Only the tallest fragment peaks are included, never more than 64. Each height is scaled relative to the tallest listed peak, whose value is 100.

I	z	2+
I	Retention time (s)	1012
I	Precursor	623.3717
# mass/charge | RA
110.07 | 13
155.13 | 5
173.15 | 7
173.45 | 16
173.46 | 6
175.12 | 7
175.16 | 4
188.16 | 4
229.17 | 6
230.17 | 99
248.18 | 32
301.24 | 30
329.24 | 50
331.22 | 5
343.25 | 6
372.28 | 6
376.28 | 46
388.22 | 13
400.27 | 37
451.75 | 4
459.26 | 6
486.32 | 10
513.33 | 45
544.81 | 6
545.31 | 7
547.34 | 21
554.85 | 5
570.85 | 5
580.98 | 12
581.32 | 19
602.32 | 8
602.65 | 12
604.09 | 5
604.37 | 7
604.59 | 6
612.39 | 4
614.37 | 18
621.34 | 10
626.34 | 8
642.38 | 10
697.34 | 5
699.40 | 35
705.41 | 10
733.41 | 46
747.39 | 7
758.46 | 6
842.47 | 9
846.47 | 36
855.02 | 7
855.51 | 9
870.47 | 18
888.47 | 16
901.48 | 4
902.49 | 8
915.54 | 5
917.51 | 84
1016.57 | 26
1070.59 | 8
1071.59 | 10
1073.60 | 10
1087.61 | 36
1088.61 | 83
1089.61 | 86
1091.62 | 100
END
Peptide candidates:
#1 (tmt)-VAFGEHK(tmt) [0.99]
Calculated monoisotopic mass: 1244.7283 Da | Precursor error: +0.4 ppm | Matched intensity: 48% | Bonds covered: 6 of 6 | Precursor neutral mass: 1244.729 Da | Order taken from the database: none
Marked peaks: 230.17 is tag ion, 917.51 is y(6), 329.24 is b(1), 376.28 is y(1), 733.41 is b(5), 513.33 is y(2), 400.27 is b(2), 846.47 is y(5), 699.40 is y(4), 301.24 is a(1), 547.34 is b(3), 614.37 is precursor-H2O++, 870.47 is b(6), 110.07 is Imm-H, 642.38 is y(3), 842.47 is a(6), 604.37 is b(4), 372.28 is a(2), 459.26 is y(6)++

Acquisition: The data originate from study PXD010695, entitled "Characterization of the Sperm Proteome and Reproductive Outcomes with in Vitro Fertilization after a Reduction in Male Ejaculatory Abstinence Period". Sample: Homo sapiens. Sperm proteins digested with trypsin; label-free LC-MS/MS proteomics and analysis of lysine modifications (trimethyl, butyryl, propionyl, malonyl). Recorded for this sample: material: sperm from semen; clinical group: normal. The digestion used trypsin. The fragmentation method was HCD, and the measurements were made on Orbitrap Fusion.